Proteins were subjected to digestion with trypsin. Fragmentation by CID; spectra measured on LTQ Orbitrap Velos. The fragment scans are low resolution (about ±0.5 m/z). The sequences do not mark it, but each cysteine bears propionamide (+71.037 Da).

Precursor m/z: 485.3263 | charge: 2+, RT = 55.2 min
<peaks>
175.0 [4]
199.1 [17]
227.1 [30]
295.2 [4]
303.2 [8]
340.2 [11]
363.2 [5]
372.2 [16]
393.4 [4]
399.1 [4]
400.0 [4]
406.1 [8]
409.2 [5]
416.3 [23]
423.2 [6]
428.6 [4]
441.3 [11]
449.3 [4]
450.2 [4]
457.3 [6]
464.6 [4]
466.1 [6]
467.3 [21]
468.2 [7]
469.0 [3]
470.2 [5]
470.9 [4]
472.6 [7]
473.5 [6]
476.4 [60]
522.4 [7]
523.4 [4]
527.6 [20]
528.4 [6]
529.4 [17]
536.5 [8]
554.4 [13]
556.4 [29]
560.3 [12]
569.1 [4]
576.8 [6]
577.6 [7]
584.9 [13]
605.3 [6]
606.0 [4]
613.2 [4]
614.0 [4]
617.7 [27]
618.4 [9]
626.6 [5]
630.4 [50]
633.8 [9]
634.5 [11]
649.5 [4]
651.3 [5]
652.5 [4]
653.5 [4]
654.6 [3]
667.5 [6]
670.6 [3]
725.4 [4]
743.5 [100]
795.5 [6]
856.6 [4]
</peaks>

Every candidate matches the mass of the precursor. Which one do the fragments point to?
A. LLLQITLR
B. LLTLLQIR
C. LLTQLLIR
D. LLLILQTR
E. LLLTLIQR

Result: E, LLLTLIQR. A count of matched b and y ions gives 10 for A, 11 for B, 8 for C, 9 for D and 15 for E.

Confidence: secure, 99%
Assignments: 199.1: a2, 227.1: b2, 303.2: y2, 340.2: b3, 372.2: y6^2+, 416.3: y3, 423.2: b4-H2O, 441.3: b4, 476.4: parent-H2O^2+, 529.4: y4, 536.5: b5-H2O, 554.4: b5, 630.4: y5, 649.5: b6-H2O, 667.5: b6, 725.4: y6-H2O, 743.5: y6, 795.5: b7, 856.6: y7